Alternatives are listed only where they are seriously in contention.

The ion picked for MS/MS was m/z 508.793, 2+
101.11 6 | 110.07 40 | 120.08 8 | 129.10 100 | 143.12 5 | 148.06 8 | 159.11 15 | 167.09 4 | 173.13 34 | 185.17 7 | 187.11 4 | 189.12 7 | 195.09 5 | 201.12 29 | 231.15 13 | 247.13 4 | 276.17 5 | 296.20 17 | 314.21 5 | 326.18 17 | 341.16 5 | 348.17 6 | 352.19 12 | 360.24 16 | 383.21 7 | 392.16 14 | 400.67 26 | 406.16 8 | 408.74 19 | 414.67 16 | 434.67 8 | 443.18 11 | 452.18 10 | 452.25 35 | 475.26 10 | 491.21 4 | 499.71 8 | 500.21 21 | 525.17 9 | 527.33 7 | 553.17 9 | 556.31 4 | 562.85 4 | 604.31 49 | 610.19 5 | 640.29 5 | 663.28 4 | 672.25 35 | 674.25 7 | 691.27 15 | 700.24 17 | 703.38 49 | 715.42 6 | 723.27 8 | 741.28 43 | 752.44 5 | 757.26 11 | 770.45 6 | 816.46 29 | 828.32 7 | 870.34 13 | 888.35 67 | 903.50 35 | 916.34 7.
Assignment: ISLVEDKGR
Confidence in the match: very high, 99%
PTMs: none; Molecular formula: C43H77N13O15; Calculated mass: 1015.5662 Da; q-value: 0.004; Precursor neutral mass: 1015.571 Da; Order taken from the database: K7-R9
Assignments: imm. K 101.11, a2 173.13, b2 201.12, b3-H2O 296.20, b3 314.21, y6 2+ 352.19, y3 360.24, y7 2+ 408.74, y8 2+ 452.25, y4 475.26, y5 604.31, y6 703.38, y7 816.46, y8 903.50

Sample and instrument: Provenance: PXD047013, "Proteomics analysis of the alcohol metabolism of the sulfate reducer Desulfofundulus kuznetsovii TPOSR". Source organism: Desulfofundulus sp. TPOSR. Conditions of this sample: strain: TPOSR (DSM 110707); genome: GCF_011393055.1; material: cells; treatment: methanol (20 mM) as electron donor; time: mid-exponential phase. Protease used: trypsin. Data were collected with HCD fragmentation on Orbitrap Exploris 480.